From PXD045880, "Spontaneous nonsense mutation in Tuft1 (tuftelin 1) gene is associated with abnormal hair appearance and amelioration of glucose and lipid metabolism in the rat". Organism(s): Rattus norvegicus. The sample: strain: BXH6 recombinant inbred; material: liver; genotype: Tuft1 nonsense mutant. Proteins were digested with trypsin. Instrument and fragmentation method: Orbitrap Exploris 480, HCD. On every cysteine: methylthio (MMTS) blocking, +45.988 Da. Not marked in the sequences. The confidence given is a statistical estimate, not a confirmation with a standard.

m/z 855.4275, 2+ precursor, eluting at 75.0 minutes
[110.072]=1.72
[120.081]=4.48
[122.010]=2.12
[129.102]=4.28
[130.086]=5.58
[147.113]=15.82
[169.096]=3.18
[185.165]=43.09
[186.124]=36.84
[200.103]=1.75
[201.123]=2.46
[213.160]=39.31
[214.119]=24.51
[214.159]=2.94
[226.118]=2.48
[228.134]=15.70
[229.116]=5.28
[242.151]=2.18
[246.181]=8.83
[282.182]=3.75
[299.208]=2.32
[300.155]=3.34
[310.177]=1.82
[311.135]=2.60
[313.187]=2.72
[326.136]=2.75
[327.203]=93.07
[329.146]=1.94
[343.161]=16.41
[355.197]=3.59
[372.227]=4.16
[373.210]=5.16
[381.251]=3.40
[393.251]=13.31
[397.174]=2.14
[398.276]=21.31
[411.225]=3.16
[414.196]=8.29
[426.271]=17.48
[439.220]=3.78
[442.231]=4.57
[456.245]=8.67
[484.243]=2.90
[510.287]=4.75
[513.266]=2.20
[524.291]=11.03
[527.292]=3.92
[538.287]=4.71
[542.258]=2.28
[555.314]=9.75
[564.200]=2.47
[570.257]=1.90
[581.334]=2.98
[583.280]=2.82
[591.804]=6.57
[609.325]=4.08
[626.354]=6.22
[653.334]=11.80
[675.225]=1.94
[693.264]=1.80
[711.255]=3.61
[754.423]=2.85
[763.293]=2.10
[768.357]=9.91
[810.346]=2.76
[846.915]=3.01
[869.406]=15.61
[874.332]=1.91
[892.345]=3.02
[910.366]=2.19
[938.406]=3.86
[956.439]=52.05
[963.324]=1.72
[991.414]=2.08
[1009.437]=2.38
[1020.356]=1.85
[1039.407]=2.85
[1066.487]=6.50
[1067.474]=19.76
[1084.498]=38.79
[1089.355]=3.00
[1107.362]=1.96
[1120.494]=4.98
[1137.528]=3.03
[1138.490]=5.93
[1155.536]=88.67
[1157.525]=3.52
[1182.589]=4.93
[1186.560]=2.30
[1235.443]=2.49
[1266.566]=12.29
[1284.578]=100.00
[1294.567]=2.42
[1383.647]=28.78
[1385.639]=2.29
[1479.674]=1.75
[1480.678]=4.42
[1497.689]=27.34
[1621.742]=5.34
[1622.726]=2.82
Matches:
- VLNVEAQSTDEMFVK, probability 99%
Molecular formula: C74H120N18O26S; Precursor mass error: +3.7 ppm; Backbone bonds with an ion: 13 of 14; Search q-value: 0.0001; Order not fixed by the main ion series: V1-L2
Annotated peaks: y11 1284.578; b3 327.203; y10 1155.536; y8 956.439; a2 185.165; b2 213.160; y9 1084.498; internal NV-CO 186.124; y12 1383.647; y13 1497.689; internal NV 214.119; a4 398.276; y9-NH3 1067.474; b4 426.271; internal NVE 343.161; y1 147.113; internal LN 228.134; y7 869.406; y3 393.251; y11-H2O 1266.566; y5 653.334; y4 524.291; y6 768.357; b5 555.314; y2 246.181; internal LNVE 456.245; internal NVEA 414.196; y9-H2O 1066.487; b6 626.354; y1-NH3 130.086; internal VE 229.116; b5-NH3 538.287; immonium F 120.081; y1-H2O 129.102; b6-NH3 609.325; internal VEA 300.155; y10-H2O 1137.528; precursor-NH3²⁺ 846.915; internal EAQ-H2O 311.135; internal VE-CO 201.123; a3 299.208; b11 1186.560; internal EAQ 329.146; b3-NH3 310.177; y13-H2O 1479.674; internal AQ 200.103